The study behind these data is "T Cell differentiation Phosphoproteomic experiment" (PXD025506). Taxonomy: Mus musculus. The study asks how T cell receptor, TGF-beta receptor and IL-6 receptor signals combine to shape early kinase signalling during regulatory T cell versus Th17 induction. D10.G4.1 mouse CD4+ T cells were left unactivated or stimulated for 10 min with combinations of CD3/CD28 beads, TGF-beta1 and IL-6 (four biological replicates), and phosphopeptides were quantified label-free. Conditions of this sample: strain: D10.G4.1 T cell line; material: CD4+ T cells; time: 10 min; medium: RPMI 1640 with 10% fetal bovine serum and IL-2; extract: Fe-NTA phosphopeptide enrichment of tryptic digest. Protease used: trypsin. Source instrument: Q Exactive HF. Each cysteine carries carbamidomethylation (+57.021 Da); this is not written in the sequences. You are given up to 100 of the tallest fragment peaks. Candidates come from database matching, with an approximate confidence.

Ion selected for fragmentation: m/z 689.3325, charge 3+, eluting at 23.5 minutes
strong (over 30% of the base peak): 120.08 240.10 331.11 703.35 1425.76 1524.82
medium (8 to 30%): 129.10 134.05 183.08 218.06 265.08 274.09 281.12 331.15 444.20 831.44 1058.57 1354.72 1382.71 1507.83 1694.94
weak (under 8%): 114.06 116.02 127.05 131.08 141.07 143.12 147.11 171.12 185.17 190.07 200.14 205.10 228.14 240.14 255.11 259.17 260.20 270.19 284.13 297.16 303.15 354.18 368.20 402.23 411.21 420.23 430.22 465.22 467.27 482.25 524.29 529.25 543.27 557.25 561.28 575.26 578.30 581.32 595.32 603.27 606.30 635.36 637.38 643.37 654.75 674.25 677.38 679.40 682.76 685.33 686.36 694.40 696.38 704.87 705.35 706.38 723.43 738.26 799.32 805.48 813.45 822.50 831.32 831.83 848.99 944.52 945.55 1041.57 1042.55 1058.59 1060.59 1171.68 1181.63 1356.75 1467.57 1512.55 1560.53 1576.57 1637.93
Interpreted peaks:
ion	m/z
y1	147.11
y2	260.20
y3	420.23
y5	606.30
y6	703.35
y7	831.44
y8	944.52
y9	1058.57
b1	114.06
b2	274.09
b3	331.11
b4	444.20
y1-H2O	129.10
y6-H2O	685.33
y12-H3PO4	1354.72
y13-H3PO4	1425.76
y14-H3PO4	1524.82
y15-H3PO4	1637.93
y16-H3PO4	1694.94
int. CG-CO	190.07
int. CG	218.06
Matches:
1) (ac)-ACGLVAS(ph)NLNLKPGECLK [0.99]
PTMs: acetylation on the N-terminus and phosphorylation on S7
Calculated mass: 2064.9737 Da
Precursor mass error: +0.9 ppm
Share of listed intensity explained: 53%
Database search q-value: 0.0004
Taxon: Mus musculus